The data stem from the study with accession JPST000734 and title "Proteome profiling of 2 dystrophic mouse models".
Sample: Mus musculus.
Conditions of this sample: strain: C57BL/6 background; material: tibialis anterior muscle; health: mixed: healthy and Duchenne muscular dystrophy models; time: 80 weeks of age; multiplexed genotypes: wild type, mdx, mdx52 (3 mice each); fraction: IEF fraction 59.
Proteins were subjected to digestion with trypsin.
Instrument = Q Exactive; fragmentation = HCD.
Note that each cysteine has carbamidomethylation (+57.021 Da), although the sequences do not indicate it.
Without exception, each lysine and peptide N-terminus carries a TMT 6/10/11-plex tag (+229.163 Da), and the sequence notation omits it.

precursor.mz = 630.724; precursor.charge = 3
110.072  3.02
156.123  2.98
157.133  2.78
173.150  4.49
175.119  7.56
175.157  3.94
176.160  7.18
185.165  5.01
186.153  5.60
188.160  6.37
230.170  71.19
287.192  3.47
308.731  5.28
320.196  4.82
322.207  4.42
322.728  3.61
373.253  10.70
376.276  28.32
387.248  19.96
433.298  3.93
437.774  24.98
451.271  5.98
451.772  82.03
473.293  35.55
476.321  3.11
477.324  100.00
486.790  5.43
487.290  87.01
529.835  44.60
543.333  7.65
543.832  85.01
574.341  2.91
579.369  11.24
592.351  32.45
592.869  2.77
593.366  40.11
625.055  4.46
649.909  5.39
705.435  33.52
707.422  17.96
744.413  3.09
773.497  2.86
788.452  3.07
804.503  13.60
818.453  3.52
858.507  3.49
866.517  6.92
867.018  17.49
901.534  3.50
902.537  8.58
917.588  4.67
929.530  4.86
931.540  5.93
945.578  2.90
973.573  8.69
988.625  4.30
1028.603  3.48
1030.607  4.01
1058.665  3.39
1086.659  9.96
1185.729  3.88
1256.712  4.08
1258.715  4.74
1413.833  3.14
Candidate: GKEEALVLDTK (prob. 99%)
Elemental formula: C76[13C]12H151N16[15N]3O25
Calculated mass: 1889.1442 Da
Matched intensity: 70%
Cleavages seen: 10 of 10
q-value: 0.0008
From protein: Protein unc-45 homolog B (Unc45b, Q8CGY6)
Position in protein: 262-272
What each peak is: 230.170 whole tag, 287.192 b1, 322.728 b2^2, 376.276 y1, 387.248 b3^2, 451.772 b4^2, 477.324 y2, 487.290 b5^2, 543.832 b6^2, 574.341 y3-H2O, 592.351 y3, 593.366 b7^2, 649.909 b8^2, 705.435 y4, 707.422 b9^2, 773.497 b3, 804.503 y5, 902.537 b4, 917.588 y6, 945.578 precursor^2, 973.573 b5, 988.625 y7, 1058.665 a6, 1086.659 b6, 1185.729 b7, 1413.833 b9